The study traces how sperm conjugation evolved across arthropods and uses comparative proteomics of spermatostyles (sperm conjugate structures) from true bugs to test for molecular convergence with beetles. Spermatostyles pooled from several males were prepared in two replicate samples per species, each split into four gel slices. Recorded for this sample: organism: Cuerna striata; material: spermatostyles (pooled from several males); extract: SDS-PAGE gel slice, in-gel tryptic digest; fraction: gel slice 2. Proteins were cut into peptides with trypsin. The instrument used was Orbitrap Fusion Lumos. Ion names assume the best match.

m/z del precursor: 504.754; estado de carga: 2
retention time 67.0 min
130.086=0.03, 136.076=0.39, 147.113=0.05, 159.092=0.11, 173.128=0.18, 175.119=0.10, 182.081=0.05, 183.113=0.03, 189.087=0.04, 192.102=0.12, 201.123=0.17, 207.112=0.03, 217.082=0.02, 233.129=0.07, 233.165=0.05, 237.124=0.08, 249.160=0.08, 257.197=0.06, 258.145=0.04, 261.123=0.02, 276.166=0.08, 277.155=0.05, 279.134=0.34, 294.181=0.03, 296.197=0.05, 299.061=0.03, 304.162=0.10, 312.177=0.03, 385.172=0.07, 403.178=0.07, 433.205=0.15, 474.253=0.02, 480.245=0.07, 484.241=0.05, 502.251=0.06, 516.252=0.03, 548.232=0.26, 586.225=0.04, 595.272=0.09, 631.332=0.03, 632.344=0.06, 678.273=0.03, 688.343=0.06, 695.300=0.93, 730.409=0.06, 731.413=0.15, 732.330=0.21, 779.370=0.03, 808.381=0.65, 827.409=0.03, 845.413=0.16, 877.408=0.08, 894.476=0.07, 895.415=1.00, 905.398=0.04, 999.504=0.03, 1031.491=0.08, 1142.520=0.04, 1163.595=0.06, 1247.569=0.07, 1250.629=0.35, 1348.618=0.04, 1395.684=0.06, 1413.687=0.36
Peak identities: y7 (895.415), y5 (695.300), y6 (808.381), y4 (548.232), a2 (173.128), b2 (201.123), y3 (433.205), y2 (304.162), y1 (175.119), y7-H2O (877.408), b3-H2O (296.197), y5-NH3 (678.273), b2-H2O (183.113)
First choice: ISIFDEER (0.99)
Explained intensity: 47% | Backbone bonds with an ion: 7 of 7 | Source protein: Dynein regulatory complex subunit 7 (g.12606, A0A1B6EYQ7) | Position in protein: 416-423 | Measured neutral mass: 1007.493 Da
Probably mixed in: YTSEWLHDGFEK, charge 3, m/z 504.56; its peaks: y1 (147.113), y4 (480.245), y5 (595.272), y6 (732.330), y7 (845.413), y8 (1031.491), y10 (1247.569), y11 (1348.618)